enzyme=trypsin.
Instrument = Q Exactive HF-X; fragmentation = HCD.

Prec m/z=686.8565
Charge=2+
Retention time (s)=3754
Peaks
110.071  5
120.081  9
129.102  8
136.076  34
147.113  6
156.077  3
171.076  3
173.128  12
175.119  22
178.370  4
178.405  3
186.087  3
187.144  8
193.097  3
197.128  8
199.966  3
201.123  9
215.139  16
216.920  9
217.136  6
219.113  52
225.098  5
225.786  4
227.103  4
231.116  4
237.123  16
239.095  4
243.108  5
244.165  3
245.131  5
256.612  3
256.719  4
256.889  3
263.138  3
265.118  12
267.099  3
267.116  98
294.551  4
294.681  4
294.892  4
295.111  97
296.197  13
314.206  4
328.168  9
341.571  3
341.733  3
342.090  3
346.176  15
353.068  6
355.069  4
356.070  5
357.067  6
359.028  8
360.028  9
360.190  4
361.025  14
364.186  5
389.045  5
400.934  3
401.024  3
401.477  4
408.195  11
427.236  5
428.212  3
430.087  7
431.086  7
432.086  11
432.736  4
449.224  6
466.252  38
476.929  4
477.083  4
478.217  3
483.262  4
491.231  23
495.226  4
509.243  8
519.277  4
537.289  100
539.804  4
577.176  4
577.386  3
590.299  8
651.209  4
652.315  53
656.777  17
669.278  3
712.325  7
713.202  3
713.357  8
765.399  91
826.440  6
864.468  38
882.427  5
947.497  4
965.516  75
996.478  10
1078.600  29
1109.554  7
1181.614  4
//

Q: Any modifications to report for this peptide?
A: No.

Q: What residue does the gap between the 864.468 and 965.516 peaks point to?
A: A difference of 101.048 is observed; it matches threonine (T), residue mass 101.048.

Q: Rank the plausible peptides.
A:
- YMITVIDAPGHR | almost certain

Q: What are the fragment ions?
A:
| m/z | ion |
|---|---|
| 175.12 | y1 |
| 466.25 | y4 |
| 537.29 | y5 |
| 652.32 | y6 |
| 765.40 | y7 |
| 864.47 | y8 |
| 432.74 | y8^2 |
| 965.52 | y9 |
| 483.26 | y9^2 |
| 1078.60 | y10 |
| 539.80 | y10^2 |
| 295.11 | b2 |
| 408.20 | b3 |
| 509.24 | b4 |
| 449.22 | y4-NH3 |
| 947.50 | y9-H2O |
| 491.23 | b4-H2O |
| 590.30 | b5-H2O |
| 267.12 | a2 |
| 173.13 | internal TV-CO |
| 187.14 | internal IT-CO |
| 197.13 | internal IT-H2O |
| 201.12 | internal TV |
| 215.14 | internal IT |
| 217.14 | internal MI-CO |
| 245.13 | internal MI |
| 296.20 | internal ITV-H2O |
| 314.21 | internal ITV |
| 328.17 | internal MIT-H2O |
| 346.18 | internal MIT |
| 110.07 | immonium H |
| 136.08 | immonium Y |

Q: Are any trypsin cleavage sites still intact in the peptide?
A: None.

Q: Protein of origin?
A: Translation elongation factor 1a (A0A0F7SHI4), residues 142 to 153; number of other genes with the same peptide: 1.

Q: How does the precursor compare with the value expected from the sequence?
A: Calculated m/z: 686.8557; error: +1.1 ppm.